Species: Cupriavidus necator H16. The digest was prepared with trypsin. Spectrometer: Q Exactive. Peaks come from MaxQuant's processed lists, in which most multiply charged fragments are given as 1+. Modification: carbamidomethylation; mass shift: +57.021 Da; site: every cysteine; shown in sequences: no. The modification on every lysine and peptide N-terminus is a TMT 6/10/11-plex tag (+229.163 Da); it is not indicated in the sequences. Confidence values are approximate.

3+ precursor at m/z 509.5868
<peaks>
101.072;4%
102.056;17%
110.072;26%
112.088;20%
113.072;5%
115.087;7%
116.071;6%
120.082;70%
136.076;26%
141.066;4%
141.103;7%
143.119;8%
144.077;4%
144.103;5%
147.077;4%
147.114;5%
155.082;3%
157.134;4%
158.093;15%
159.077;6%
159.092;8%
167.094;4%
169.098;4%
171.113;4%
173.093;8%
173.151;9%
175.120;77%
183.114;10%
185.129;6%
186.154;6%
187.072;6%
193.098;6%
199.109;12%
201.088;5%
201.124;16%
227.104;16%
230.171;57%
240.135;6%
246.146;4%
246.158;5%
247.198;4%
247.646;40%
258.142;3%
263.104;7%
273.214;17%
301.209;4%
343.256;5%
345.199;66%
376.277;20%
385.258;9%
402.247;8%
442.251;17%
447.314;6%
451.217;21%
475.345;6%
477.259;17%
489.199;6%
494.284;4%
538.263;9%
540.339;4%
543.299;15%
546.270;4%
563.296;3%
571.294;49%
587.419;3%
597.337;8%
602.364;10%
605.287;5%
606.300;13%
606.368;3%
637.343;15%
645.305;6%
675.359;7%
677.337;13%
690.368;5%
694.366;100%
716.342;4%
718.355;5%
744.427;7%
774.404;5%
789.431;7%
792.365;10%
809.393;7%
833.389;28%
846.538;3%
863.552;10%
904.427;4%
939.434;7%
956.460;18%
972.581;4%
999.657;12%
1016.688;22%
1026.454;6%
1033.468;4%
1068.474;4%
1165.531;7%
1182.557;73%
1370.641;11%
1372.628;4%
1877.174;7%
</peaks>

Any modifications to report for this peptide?
No, none.

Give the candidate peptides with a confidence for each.
DPEFDAEYRR
ID confidence: 0.99

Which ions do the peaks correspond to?
175.12 = y1, 494.28 = y3, 247.65 = y3++, 694.37 = y5, 809.39 = y6, 956.46 = y7, 1182.56 = y9, 345.20 = b1, 442.25 = b2, 571.29 = b3, 833.39 = b5, 904.43 = b6, 1033.47 = b7, 158.09 = y1-NH3, 477.26 = y3-NH3, 606.30 = y4-NH3, 677.34 = y5-NH3, 792.37 = y6-NH3, 939.43 = y7-NH3, 1068.47 = y8-NH3, 1165.53 = y9-NH3, 543.30 = a3, 159.08 = int DA-CO, 173.09 = int AE-CO, 187.07 = int DA, 199.11 = int PE-CO, 201.09 = int AE, 227.10 = int PE, 263.10 = int FD, 489.20 = int PEFD, 102.06 = imm E, 112.09 = imm R-NH3, 120.08 = imm F, 136.08 = imm Y, 230.17 = intact tag